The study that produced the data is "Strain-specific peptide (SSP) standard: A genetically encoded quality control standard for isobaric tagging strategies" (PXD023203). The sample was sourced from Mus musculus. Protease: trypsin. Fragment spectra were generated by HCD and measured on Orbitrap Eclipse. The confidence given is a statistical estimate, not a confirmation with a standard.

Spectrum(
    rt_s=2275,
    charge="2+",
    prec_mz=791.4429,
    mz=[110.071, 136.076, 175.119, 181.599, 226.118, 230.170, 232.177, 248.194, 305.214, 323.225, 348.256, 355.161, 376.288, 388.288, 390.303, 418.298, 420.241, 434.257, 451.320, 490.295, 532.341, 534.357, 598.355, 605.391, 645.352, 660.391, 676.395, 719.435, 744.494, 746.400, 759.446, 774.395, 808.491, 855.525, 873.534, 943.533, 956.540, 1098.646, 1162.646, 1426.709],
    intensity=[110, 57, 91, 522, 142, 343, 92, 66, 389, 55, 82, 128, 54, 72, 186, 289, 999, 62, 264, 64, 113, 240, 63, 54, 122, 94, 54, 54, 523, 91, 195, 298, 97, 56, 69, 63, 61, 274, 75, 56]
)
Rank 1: [TMTpro]-DPQEPIM[Oxidation]K[TMTpro]
Assignment confidence: 98%
Not ruled out: n/a
Mods: a TMTpro tag on the N-terminus, oxidation on M7 and a TMTpro tag on K8 | Elemental formula: C57[13C]14H118N12[15N]4O21S | Calculated monoisotopic mass: 1580.8729 Da | Share of listed intensity explained: 57% | Taxon: Mus musculus | Measured neutral mass: 1580.871 Da
What each peak is:
305.21 cleaved tag
355.16 int. PQE
420.24 b1
451.32 y1
534.36 y2-CH4SO
598.36 y2
645.35 b3
744.49 y4-CH4SO
746.40 a4
759.45 p-CH4SO++
774.40 b4
808.49 y4
873.53 y5-CH4SO
1098.65 y7-CH4SO
1162.65 y7